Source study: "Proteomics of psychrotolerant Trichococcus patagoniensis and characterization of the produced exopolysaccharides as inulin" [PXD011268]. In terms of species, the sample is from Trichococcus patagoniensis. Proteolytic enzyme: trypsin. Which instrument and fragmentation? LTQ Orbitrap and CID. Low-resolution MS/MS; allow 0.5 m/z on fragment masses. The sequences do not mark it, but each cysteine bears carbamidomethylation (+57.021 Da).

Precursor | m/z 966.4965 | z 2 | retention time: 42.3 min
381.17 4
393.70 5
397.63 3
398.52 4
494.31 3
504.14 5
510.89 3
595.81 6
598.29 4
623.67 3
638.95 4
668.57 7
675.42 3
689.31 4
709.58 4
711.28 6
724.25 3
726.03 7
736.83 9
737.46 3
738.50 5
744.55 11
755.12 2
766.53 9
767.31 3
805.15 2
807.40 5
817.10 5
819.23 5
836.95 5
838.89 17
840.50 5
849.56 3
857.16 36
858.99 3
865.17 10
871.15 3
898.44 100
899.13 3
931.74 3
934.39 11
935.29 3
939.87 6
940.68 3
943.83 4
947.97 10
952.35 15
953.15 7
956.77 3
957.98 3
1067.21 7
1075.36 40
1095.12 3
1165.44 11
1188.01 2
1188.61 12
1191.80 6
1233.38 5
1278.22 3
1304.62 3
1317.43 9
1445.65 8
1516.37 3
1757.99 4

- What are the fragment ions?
  504.14 → y4
865.17 → y7
1075.36 → y9
1188.61 → y10
1317.43 → y11
1445.65 → y12
858.99 → y15 2+
857.16 → b8
1067.21 → b10
598.29 → b6-NH3
726.03 → b7-H2O
952.35 → b9-H2O
953.15 → b9-H2O M+1

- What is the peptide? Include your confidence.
  1) SQSLAQELLPVM[Oxidation]DSLER	99%

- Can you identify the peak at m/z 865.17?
  The ion y7 accounts for m/z 865.17: the last 7 residues (VMDSLER), charge 1+.

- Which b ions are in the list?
  b8 and b10.

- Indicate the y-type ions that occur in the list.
  y4, y7, y9, y10, y11, y12 and y15.

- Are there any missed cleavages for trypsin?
  None present.